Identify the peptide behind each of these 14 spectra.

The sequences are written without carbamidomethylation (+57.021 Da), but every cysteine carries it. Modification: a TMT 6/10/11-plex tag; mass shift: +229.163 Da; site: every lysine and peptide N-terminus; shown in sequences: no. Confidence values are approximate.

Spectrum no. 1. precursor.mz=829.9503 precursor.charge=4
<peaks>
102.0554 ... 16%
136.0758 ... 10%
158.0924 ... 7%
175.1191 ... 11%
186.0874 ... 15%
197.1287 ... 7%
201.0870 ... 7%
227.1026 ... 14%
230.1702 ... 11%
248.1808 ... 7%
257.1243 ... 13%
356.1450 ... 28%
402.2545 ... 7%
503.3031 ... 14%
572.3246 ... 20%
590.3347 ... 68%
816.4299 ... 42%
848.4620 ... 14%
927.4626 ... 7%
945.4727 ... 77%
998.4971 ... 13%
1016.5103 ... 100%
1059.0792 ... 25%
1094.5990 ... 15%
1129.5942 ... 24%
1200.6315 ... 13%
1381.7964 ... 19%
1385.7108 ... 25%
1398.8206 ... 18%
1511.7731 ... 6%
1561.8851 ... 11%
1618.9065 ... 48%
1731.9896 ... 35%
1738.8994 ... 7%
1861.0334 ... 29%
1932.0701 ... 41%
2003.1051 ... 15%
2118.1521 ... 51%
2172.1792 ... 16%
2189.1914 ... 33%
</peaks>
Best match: TATSPEEALANAAEIGYPVVVRPSYVLGGR
Match probability: 0.99
Precursor mass error: +1.7 ppm
Explained intensity: 87%
Observed mass: 3315.772 Da
Annotation:
ion	m/z
Imm-E	102.0554
Imm-Y	136.0758
y1-NH3	158.0924
y1	175.1191
int. AN	186.0874
int. PV	197.1287
int. EA	201.0870
int. PE	227.1026
whole tag	230.1702
int. ANA	257.1243
int. PEE	356.1450
b2	402.2545
b3	503.3031
b4-H2O	572.3246
b4	590.3347
b6	816.4299
y8	848.4620
b7-H2O	927.4626
b7	945.4727
b8-H2O	998.4971
b8	1016.5103
y20²⁺	1059.0792
y21²⁺	1094.5990
b9	1129.5942
b10	1200.6315
y13-NH3	1381.7964
b12	1385.7108
y13	1398.8206
y14	1561.8851
y15	1618.9065
y16	1731.9896
y17	1861.0334
y18	1932.0701
y19	2003.1051

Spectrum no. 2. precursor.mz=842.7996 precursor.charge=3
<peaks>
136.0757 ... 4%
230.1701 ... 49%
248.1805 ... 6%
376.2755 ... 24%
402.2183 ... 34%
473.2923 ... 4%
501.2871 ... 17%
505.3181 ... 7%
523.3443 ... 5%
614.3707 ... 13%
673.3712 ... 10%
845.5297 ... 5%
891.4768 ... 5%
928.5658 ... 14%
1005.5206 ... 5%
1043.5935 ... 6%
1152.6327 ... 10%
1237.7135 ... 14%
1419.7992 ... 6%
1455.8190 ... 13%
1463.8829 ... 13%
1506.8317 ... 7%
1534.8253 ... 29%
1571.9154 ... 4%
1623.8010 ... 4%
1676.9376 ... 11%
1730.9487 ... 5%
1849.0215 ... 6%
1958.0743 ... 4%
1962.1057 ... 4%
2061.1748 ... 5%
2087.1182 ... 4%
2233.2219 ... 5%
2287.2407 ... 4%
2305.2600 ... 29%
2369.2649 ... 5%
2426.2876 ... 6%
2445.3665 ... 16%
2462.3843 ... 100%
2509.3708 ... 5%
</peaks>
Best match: GDVINYNGKDM[Oxidation]ILNEK
Match probability: 0.99
Precursor mass error: +0.1 ppm
Explained intensity: 51%
Source protein: Ribonuclease J 2 (rnj2, Q99UJ7)
Position in protein: 421-436
Observed mass: 2525.377 Da
Annotation:
ion	m/z
Imm-Y	136.0757
whole tag	230.1701
y1	376.2755
b2	402.2183
a3	473.2923
b3	501.2871
y2	505.3181
b4	614.3707
y5	845.5297
b6	891.4768
y6-CH4SO	928.5658
b7	1005.5206
y7-CH4SO	1043.5935
b9	1419.7992
a10	1506.8317
b10	1534.8253
y10-CH4SO	1571.9154
b12-CH4SO	1730.9487
y12-CH4SO	1849.0215
b14-CH4SO	1958.0743
y13-CH4SO	1962.1057
y14-CH4SO	2061.1748
b15-CH4SO	2087.1182

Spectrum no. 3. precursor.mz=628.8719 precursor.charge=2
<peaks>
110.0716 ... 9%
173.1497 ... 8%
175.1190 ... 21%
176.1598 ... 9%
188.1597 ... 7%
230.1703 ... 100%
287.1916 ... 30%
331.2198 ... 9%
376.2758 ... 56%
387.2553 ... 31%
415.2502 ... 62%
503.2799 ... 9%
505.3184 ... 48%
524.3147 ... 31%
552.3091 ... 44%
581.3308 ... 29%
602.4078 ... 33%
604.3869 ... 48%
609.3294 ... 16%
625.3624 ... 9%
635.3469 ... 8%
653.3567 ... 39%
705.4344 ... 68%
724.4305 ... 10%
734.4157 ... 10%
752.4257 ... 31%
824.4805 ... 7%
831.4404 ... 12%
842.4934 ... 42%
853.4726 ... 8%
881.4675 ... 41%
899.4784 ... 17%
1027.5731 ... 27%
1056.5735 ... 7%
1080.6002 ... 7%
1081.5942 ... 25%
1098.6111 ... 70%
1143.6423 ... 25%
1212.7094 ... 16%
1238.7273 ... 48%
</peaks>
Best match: GQHTVEK
Match probability: 0.99
Precursor mass error: +0.2 ppm
Explained intensity: 65%
Observed mass: 1255.729 Da
Annotation:
ion	m/z
Imm-H	110.0716
whole tag	230.1703
b1	287.1916
y1	376.2758
a2	387.2553
b2	415.2502
y2	505.3184
a3	524.3147
b3	552.3091
y3	604.3869
a4	625.3624
b4-H2O	635.3469
b4	653.3567
y4	705.4344
a5	724.4305
b5-H2O	734.4157
b5	752.4257
y5-H2O	824.4805
y5	842.4934
a6	853.4726
b6	881.4675

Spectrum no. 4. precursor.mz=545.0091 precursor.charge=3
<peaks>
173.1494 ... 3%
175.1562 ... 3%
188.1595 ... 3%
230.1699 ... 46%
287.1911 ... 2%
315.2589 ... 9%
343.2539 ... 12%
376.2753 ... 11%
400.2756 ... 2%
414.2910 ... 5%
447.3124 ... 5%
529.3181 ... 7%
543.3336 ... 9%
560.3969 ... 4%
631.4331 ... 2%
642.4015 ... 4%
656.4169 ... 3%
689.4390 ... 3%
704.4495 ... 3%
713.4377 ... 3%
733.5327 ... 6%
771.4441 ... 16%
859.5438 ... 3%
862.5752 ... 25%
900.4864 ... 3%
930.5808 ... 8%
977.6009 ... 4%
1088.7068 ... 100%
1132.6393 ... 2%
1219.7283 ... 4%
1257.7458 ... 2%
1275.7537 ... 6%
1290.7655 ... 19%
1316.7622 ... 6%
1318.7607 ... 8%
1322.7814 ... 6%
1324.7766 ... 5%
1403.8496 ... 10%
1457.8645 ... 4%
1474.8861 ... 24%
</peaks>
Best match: IAELDEKK
Match probability: 0.99
Precursor mass error: -0.7 ppm
Explained intensity: 44%
Observed mass: 1632.005 Da
Annotation:
ion	m/z
whole tag	230.1699
a1	315.2589
b1	343.2539
y1	376.2753
b2	414.2910
b3	543.3336
b4	656.4169
y2	733.5327
b5	771.4441
y3	862.5752
b6	900.4864
y4	977.6009
y6	1219.7283
b7	1257.7458
y7	1290.7655

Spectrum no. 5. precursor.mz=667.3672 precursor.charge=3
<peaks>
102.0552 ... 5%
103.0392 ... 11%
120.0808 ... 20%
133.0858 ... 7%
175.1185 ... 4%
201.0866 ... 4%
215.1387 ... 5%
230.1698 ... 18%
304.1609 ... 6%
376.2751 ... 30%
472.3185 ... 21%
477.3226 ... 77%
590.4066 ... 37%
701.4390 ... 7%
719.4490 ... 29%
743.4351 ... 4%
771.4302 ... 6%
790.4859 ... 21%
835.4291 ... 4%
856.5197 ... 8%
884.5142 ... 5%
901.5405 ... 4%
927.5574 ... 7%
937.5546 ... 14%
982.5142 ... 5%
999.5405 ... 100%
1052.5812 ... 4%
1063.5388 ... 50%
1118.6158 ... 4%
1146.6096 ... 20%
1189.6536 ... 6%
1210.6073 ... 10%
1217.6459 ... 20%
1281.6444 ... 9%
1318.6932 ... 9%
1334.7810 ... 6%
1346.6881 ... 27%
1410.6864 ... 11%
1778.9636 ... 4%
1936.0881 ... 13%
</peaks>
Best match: RNM[Oxidation]TSLDFAEITK
Match probability: 0.99
Precursor mass error: -0.8 ppm
Explained intensity: 85%
Source protein: Large ribosomal subunit protein uL2 (rplB, P60431)
Position in protein: 14-26
Observed mass: 1999.080 Da
Annotation:
ion	m/z
Imm-E	102.0552
Imm-F	120.0808
int. AE	201.0866
int. IT	215.1387
whole tag	230.1698
y1	376.2751
a2	472.3185
y2	477.3226
y3	590.4066
y4-H2O	701.4390
y4	719.4490
b5-CH4SO	771.4302
y5	790.4859
b5	835.4291
b6-CH4SO	884.5142
y6	937.5546
b7-CH4SO	999.5405
y7	1052.5812
b7	1063.5388
b8-CH4SO	1146.6096
b8	1210.6073
b9-CH4SO	1217.6459
b9	1281.6444
b10-CH4SO	1346.6881
b10	1410.6864

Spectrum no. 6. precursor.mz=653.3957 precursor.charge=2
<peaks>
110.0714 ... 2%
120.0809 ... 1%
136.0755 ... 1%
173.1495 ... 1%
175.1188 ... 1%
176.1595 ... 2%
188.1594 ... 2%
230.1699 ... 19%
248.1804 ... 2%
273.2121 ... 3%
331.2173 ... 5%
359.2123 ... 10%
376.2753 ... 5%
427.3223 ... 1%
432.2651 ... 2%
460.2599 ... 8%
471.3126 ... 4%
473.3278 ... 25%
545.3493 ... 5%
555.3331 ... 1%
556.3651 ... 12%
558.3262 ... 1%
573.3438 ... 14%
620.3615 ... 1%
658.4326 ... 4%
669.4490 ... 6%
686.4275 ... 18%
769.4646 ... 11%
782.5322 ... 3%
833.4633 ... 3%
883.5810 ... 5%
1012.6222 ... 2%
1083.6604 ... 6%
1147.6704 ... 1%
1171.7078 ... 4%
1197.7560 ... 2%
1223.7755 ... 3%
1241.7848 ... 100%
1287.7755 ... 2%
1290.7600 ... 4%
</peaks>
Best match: ETLLM[Oxidation]PK
Match probability: 0.99
Precursor mass error: -0.8 ppm
Explained intensity: 52%
Observed mass: 1304.777 Da
Annotation:
ion	m/z
whole tag	230.1699
a1	331.2173
b1	359.2123
y1	376.2753
a2	432.2651
b2	460.2599
y2	473.3278
a3	545.3493
b3-H2O	555.3331
y3-CH4SO	556.3651
b3	573.3438
y3	620.3615
a4	658.4326
y4-CH4SO	669.4490
b4	686.4275
b5-CH4SO	769.4646
y5-CH4SO	782.5322
b5	833.4633
y6-CH4SO	883.5810

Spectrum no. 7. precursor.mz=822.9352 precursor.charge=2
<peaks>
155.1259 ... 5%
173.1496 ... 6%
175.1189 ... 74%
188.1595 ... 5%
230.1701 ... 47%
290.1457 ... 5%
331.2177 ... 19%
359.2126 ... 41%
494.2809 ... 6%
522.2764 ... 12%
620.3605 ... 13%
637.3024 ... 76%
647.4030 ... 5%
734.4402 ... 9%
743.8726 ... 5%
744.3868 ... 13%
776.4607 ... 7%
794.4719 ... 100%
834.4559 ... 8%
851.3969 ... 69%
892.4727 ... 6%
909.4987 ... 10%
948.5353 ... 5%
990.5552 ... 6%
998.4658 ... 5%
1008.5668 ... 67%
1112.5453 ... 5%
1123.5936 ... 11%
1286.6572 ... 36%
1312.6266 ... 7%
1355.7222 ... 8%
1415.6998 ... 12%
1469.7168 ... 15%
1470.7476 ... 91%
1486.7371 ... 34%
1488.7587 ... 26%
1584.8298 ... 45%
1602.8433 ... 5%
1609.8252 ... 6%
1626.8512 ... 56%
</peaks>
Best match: EYDVDFKDR
Match probability: 0.99
Precursor mass error: -0.1 ppm
Explained intensity: 73%
Source protein: Foldase protein PrsA (prsA, P60747)
Position in protein: 282-290
Observed mass: 1643.856 Da
Annotation:
ion	m/z
y1	175.1189
whole tag	230.1701
y2	290.1457
a1	331.2177
b1	359.2126
a2	494.2809
b2	522.2764
int. DFK	620.3605
b3	637.3024
y3	647.4030
y4-H2O	776.4607
y4	794.4719
b5	851.3969
y5-NH3	892.4727
y5	909.4987
y6-H2O	990.5552
b6	998.4658
y6	1008.5668
y7	1123.5936
y8	1286.6572
b7	1355.7222
b8	1470.7476

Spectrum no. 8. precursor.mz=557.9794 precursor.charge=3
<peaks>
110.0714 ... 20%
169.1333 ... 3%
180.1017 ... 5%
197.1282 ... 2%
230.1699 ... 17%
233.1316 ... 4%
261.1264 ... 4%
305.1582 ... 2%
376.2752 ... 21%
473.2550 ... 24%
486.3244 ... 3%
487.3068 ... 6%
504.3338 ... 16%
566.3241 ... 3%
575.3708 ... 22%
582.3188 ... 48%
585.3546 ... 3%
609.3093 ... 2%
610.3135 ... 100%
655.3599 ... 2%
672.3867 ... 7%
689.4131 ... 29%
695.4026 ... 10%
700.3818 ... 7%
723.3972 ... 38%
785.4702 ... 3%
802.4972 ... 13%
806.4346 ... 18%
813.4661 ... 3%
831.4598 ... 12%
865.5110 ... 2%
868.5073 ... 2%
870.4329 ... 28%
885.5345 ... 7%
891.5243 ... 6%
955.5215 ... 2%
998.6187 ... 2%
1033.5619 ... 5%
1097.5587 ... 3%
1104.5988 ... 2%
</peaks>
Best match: ADGHLM[Oxidation]INAQK
Match probability: 0.99
Precursor mass error: -1.0 ppm
Explained intensity: 89%
Observed mass: 1670.916 Da
Annotation:
ion	m/z
Imm-H	110.0714
whole tag	230.1699
int. LM[Oxidation]-CO	233.1316
int. LM[Oxidation]	261.1264
y1	376.2752
b3	473.2550
y2-H2O	486.3244
y2-NH3	487.3068
y2	504.3338
y3	575.3708
a4	582.3188
b4	610.3135
y4-NH3	672.3867
y4	689.4131
a5	695.4026
b5	723.3972
y5-NH3	785.4702
y5	802.4972
b6-CH4SO	806.4346
b6	870.4329
y6-CH4SO	885.5345
y7-CH4SO	998.6187
b8-CH4SO	1033.5619
b8	1097.5587
b9-CH4SO	1104.5988

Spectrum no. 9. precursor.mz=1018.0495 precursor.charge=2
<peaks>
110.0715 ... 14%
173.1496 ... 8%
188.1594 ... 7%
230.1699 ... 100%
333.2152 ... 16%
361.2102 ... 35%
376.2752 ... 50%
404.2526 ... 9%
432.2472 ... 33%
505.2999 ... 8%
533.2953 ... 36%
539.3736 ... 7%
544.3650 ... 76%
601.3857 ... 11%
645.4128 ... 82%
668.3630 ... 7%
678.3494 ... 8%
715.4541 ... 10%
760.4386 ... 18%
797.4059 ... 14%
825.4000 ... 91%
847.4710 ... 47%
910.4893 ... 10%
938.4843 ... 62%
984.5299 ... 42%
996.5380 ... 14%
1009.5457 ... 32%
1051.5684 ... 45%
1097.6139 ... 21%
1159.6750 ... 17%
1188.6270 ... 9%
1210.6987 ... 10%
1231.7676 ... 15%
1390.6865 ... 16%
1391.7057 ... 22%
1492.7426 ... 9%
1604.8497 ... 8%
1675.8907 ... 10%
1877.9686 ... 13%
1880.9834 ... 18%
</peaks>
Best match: MATYEILHSDTPAK
Match probability: 0.99
Precursor mass error: -0.8 ppm
Explained intensity: 80%
Source protein: Transcription antitermination protein NusB (nusB, P65577)
Position in protein: 85-98
Observed mass: 2034.084 Da
Annotation:
ion	m/z
Imm-H	110.0715
whole tag	230.1699
a1	333.2152
b1	361.2102
y1	376.2752
a2	404.2526
b2	432.2472
a3	505.2999
b3	533.2953
y3	544.3650
y4	645.4128
b4-H2O	678.3494
y5	760.4386
a5	797.4059
b5	825.4000
y6	847.4710
a6	910.4893
b6	938.4843
y7	984.5299
b7	1051.5684
y8	1097.6139
b8	1188.6270
y9	1210.6987
b10	1390.6865

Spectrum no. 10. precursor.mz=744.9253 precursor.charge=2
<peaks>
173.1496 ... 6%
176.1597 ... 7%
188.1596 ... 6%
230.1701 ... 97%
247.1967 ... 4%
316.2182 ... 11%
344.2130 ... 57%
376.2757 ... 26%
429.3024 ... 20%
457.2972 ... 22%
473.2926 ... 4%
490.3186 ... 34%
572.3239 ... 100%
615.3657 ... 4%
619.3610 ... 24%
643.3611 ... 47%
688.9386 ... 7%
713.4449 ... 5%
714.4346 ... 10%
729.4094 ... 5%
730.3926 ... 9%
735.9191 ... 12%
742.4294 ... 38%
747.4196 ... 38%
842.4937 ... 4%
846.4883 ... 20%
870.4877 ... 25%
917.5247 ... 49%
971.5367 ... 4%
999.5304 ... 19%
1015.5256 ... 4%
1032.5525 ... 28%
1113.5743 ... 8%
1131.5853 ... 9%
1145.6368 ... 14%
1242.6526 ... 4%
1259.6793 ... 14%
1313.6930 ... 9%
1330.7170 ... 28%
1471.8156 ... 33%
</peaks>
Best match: NIDAVQENK
Match probability: 0.99
Precursor mass error: +0.7 ppm
Explained intensity: 85%
Observed mass: 1487.836 Da
Annotation:
ion	m/z
whole tag	230.1701
a1	316.2182
b1	344.2130
y1	376.2757
a2	429.3024
b2	457.2972
y2-NH3	473.2926
y2	490.3186
b3	572.3239
a4	615.3657
y3	619.3610
b4	643.3611
a5	714.4346
y4-H2O	729.4094
y4-NH3	730.3926
precursor-H2O²⁺	735.9191
b5	742.4294
y4	747.4196
a6	842.4937
y5	846.4883
b6	870.4877
y6	917.5247
a7	971.5367
b7	999.5304
y7-NH3	1015.5256
y7	1032.5525
b8	1113.5743
y8	1145.6368

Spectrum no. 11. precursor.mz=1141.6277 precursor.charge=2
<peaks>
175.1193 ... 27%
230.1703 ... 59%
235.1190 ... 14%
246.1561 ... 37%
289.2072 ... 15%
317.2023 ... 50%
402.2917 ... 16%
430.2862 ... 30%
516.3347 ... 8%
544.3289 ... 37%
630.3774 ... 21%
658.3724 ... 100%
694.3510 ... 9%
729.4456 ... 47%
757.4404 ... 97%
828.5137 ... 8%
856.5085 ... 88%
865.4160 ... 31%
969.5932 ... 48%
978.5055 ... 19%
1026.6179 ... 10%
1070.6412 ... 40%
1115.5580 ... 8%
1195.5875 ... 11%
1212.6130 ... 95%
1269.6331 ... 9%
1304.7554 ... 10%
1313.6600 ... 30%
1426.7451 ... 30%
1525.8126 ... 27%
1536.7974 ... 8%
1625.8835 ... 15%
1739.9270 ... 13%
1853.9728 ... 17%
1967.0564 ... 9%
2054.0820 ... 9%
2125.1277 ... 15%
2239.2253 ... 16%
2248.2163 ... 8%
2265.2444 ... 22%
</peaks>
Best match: SLNNVVLTPHIGNATFEAR
Match probability: 0.99
Precursor mass error: +1.2 ppm
Explained intensity: 87%
Source protein: Putative 2-hydroxyacid dehydrogenase SAV2305 (SAV2305, Q99RW8)
Position in protein: 274-292
Observed mass: 2281.241 Da
Annotation:
ion	m/z
y1	175.1193
whole tag	230.1703
int. PH	235.1190
y2	246.1561
a1	289.2072
b1	317.2023
a2	402.2917
b2	430.2862
a3	516.3347
b3	544.3289
a4	630.3774
b4	658.3724
y6	694.3510
a5	729.4456
b5	757.4404
a6	828.5137
b6	856.5085
y8	865.4160
b7	969.5932
y9	978.5055
b8	1070.6412
y10	1115.5580
y11-NH3	1195.5875
y11	1212.6130
b10	1304.7554
y12	1313.6600
y13	1426.7451
y14	1525.8126

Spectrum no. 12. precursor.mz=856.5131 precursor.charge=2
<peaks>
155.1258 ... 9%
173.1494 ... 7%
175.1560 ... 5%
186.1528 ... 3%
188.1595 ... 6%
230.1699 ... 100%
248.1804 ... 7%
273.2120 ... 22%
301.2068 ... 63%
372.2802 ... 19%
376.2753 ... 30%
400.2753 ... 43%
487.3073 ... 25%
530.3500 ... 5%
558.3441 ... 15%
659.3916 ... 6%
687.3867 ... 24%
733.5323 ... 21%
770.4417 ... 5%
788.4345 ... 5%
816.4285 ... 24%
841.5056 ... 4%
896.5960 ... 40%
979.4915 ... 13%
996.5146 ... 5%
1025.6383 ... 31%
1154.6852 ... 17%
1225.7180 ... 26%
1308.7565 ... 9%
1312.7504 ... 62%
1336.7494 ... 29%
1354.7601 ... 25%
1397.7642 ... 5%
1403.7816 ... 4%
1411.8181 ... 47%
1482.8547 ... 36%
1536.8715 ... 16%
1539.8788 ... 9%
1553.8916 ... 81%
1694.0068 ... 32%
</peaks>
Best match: AVSAEEYKK
Match probability: 0.99
Precursor mass error: -0.5 ppm
Explained intensity: 72%
Source protein: ATP-dependent Clp protease ATP-binding subunit ClpL (clpL, Q99R88)
Position in protein: 349-357
Observed mass: 1711.012 Da
Annotation:
ion	m/z
whole tag	230.1699
a1	273.2120
b1	301.2068
a2	372.2802
y1	376.2753
b2	400.2753
b3	487.3073
a4	530.3500
b4	558.3441
a5	659.3916
b5	687.3867
y2	733.5323
a6	788.4345
b6	816.4285
y3	896.5960
b7	979.4915
y4	1025.6383
y5	1154.6852
y6	1225.7180
a8	1308.7565
y7	1312.7504
b8	1336.7494
y8	1411.8181

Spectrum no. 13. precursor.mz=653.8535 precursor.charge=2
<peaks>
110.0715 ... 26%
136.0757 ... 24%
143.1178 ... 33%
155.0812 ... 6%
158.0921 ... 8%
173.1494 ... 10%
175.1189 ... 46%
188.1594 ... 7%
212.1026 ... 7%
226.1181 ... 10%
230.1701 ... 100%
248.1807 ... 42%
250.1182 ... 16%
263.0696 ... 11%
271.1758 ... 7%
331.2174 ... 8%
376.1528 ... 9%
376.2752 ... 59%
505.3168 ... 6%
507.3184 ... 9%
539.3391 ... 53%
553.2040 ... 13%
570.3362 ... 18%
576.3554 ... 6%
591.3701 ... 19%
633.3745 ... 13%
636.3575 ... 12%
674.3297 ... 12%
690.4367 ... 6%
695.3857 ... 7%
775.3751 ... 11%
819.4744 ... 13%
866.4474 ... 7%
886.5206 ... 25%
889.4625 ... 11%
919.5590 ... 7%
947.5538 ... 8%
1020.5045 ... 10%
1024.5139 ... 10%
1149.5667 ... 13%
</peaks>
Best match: TNNDTIMLR
Match probability: 0.90
Precursor mass error: +0.8 ppm
Explained intensity: 29%
Observed mass: 1305.692 Da
Annotation:
ion	m/z
y1-NH3	158.0921
y1	175.1189
whole tag	230.1701
y2-NH3	271.1758
b1	331.2174
y5	633.3745
b4	674.3297
b5	775.3751

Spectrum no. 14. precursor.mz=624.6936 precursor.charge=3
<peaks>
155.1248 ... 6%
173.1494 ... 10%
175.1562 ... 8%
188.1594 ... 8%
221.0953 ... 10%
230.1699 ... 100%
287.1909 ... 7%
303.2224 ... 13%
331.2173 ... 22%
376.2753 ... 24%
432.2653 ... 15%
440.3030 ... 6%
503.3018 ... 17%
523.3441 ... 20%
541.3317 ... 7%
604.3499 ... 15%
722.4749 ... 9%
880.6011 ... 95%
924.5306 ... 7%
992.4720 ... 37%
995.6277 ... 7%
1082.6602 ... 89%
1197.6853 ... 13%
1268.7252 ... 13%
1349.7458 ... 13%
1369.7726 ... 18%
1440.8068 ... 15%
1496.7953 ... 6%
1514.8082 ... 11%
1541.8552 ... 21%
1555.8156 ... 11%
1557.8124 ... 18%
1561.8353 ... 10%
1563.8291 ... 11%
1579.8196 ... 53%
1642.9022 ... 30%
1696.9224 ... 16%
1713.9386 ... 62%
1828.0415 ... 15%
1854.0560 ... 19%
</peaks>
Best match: TTATADSDKFK
Match probability: 0.99
Precursor mass error: -1.0 ppm
Explained intensity: 61%
Observed mass: 1871.059 Da
Annotation:
ion	m/z
whole tag	230.1699
a1	303.2224
b1	331.2173
y1	376.2753
b2	432.2653
b3	503.3018
y2	523.3441
b4	604.3499
y3	880.6011
b8	992.4720
y4	995.6277
y5	1082.6602
y6	1197.6853
y7	1268.7252
y8	1369.7726
y9	1440.8068
b10	1496.7953
y10	1541.8552

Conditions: Species: Staphylococcus aureus. Digestion protease: trypsin. The peptides were measured on Q Exactive.